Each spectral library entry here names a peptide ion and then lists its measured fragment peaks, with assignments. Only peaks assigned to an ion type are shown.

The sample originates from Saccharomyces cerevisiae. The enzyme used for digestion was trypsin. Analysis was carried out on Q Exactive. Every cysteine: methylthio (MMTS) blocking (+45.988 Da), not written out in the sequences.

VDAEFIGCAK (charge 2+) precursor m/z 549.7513
84.0447 96 imm(E-H2O)
84.0811 398 imm(K-NH3)
86.0967 999 imm(L/I)
88.0398 46 imm(D)
102.0550 110 imm(E)
120.0806 299 imm(F)
129.1019 601 y1-H2O
130.0858 319 y1-NH3
143.1172 168 internal IG-CO
147.1122 508 y1
159.0759 83 internal DA-CO
171.1122 51 internal IG
173.0917 86 internal AE-CO
187.0708 51 internal DA
187.1070 442 a2
200.1380 48 y2-H2O
201.0860 151 internal AE
201.1231 91 y2-NH3
215.1019 670 b2
218.1480 158 y2
286.1385 183 b3
316.1133 150 internal DAE
348.1547 97 internal AEF
367.1459 164 y3
424.1663 639 y4
463.1776 79 internal DAEF
537.2476 316 y5
684.3165 568 y6
813.3644 216 y7
884.3967 479 y8
999.4220 307 y9
P(correct): 0.99

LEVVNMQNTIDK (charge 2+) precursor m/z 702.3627
101.0711 20 imm(Q)
102.0552 36 imm(E)
129.1023 107 y1-H2O
130.0863 53 y1-NH3
147.1123 97 y1
171.1490 144 internal VV-CO
199.1438 42 internal VV
201.1228 49 internal EV-CO
214.1180 38 internal VN
215.1387 430 a2
229.1180 58 internal EV
243.1335 999 b2
262.1391 108 y2
313.1856 45 internal VVN
342.2017 332 b3
374.1468 15 internal NMQ
375.2260 50 y3
413.2775 17 a4
441.2721 17 b4
476.2703 49 y4
538.2871 20 b5-NH3
573.2844 17 y5-NH3
590.3153 114 y5
700.3543 15 y6-H2O
718.3754 112 y6
849.4111 174 y7
946.4319 62 y8-NH3
963.4536 367 y8
1045.5006 17 y9-NH3
1062.5221 255 y9
1161.5917 171 y10
1290.6287 15 y11
P(correct): 0.99

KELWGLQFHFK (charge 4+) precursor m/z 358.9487
101.0711 139 imm(Q)
110.0711 173 imm(H)
120.0807 167 imm(F)
129.1017 325 y1-H2O
130.0858 119 y1-NH3
143.1174 642 internal GL-CO
147.1127 151 y1
159.0911 999 imm(W)
171.1124 54 internal GL
240.1333 109 b2-H2O
258.1433 45 b2
285.1330 233 internal FH
294.1797 197 y2
345.1741 154 y5-NH3++
353.2172 131 b3-H2O
371.2270 175 b3
413.1896 52 internal QFH
431.2404 129 y3
578.3071 187 y4
689.3386 121 y5-NH3
706.3710 204 y5
P(correct): 0.99

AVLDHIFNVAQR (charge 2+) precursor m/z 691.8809
101.0711 12 imm(Q)
110.0713 229 imm(H)
120.0808 15 imm(F)
143.1175 293 a2
171.1123 276 b2
175.1187 176 y1
223.1551 79 internal HI-CO
225.0973 36 internal DH-CO
229.1185 14 internal LD
251.1485 88 internal HI
253.0920 134 internal DH
284.1958 31 b3
286.1490 37 y2-NH3
303.1762 36 y2
357.1859 27 y3-NH3
366.1765 234 internal LDH
374.2135 109 y3
399.2218 16 b4
432.2231 11 internal FNVA
465.2428 14 internal VLDH
473.2808 59 y4
479.2594 31 internal LDHI
492.7707 176 y8++
508.2858 192 a5
536.2815 251 b5
541.7715 12 y9-NH3++
550.2857 89 y9++
587.3239 183 y5
597.8201 32 y10-H2O++
598.3145 28 y10-NH3++
606.8265 104 y10++
621.3719 73 a6
649.3643 133 b6
656.3578 38 y11++
682.8710 37 precursor-H2O++
683.3739 48 precursor-H2O++ isotope
717.3726 29 y6-NH3
734.3923 999 y6
796.4339 32 b7
830.4420 14 y7-NH3
847.4752 507 y7
910.4765 39 b8
984.5333 289 y8
1009.5408 11 b9
1099.5614 241 y9
1212.6417 127 y10
P(correct): 0.99